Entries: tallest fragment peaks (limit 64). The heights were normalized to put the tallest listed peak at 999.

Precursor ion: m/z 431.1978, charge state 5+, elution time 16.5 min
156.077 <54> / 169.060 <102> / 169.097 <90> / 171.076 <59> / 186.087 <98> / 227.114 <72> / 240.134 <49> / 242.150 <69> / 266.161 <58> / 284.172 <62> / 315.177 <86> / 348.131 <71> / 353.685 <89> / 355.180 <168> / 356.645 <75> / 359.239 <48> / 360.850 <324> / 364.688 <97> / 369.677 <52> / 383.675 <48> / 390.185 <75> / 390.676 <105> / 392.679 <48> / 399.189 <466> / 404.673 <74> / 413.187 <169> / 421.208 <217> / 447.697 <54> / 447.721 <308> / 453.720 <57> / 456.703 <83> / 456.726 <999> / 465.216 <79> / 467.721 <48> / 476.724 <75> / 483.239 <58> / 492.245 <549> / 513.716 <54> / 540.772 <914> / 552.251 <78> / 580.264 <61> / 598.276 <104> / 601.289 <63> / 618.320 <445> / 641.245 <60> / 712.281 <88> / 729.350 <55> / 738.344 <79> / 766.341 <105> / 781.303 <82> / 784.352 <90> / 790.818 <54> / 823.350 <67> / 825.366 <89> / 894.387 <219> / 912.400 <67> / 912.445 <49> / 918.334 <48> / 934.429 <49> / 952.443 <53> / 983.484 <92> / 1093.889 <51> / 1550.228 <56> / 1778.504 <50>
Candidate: ANTHQC[Carbamidomethyl]LSC[Carbamidomethyl]PAASRPGC[Carbamidomethyl]HK
Assignment confidence: 0.99
Modified residues: carbamidomethylation on C6, carbamidomethylation on C9 and carbamidomethylation on C17
Formula: C85H138N32O28S3
Intensity explained: 62%
Backbone bonds with an ion: 11 of 18
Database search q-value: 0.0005
Fragment assignments: b2-17 = 169.060, internal PA = 169.097, b2 = 186.087, internal PAA = 240.134, y2-18 = 266.161, y2 = 284.172, internal ASR = 315.177, b6-17^2+ = 348.131, b6^2+ = 356.645, y10^3+ = 360.850, b7-17^2+ = 404.673, b7^2+ = 413.187, y7^2+ = 421.208, b8-18^2+ = 447.697, y8-18^2+ = 447.721, b8^2+ = 456.703, y8^2+ = 456.726, y9-18^2+ = 483.239, y9^2+ = 492.245, y10^2+ = 540.772, b5 = 552.251, y5 = 598.276, b6 = 712.281, b7 = 825.366, b8-18 = 894.387, b8 = 912.400, y8 = 912.445, y9 = 983.484

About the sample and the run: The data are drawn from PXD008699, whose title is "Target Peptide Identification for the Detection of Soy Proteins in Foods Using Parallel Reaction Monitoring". The biological source of the sample is Glycine max. The proteins had been digested by trypsin. Instrument and fragmentation method: Q Exactive, HCD.